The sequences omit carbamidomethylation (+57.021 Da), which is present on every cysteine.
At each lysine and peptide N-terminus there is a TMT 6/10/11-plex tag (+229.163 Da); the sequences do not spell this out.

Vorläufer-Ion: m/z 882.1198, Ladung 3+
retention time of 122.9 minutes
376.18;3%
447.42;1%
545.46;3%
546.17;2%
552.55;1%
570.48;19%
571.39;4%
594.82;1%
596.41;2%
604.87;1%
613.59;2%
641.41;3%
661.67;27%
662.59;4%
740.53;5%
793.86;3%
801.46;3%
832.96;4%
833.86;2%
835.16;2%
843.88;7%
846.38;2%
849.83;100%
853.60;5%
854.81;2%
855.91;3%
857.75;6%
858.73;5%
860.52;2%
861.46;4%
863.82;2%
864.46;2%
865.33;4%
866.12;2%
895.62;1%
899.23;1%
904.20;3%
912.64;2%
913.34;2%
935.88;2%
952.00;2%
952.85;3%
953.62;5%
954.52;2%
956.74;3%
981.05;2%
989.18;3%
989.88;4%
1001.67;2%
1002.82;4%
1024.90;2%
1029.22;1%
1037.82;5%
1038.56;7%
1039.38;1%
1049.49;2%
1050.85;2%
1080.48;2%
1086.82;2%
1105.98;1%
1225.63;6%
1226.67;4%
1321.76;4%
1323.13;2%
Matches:
#1 IMAPPERDLS[+79.9663]PSEGDVAPPK 0.98
PTMs: phosphorylation on S10; Chemical formula: C107[13C]8H189N26[15N]2O38PS; Calculated mass: 2643.3385 Da; Precursor error: -0.4 ppm; Explained intensity: 58%; Cleavages seen: 6 of 19; Observed mass: 2643.338 Da; Order taken from the database: I1-A3, P4-S10, P11-D15
Matched peaks: y1 376.18; b3 545.46; y3 570.48; y3 iso1 571.39; y4 641.41; b10-H3PO4^2+ 661.67; y5 740.53; precursor-H3PO4^3+ 849.83; b15-H3PO4^2+ 904.20; b17-H3PO4^2+ 989.18; y17-H3PO4^2+ 1001.67; y10 1225.63; y10 iso1 1226.67; b10-H3PO4 1321.76

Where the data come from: The sample material stems from Mus musculus. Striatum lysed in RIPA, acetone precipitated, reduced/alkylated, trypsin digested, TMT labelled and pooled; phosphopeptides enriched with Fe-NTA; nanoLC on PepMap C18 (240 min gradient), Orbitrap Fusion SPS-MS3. Sample conditions: material: striatum; treatment: L-DOPA; extract: phosphopeptide enrichment (Fe-NTA). Enzyme: trypsin. Mass spectrometer: Orbitrap Fusion. Fragmentation method: CID. MS2 resolution: low (0.5 m/z tolerance).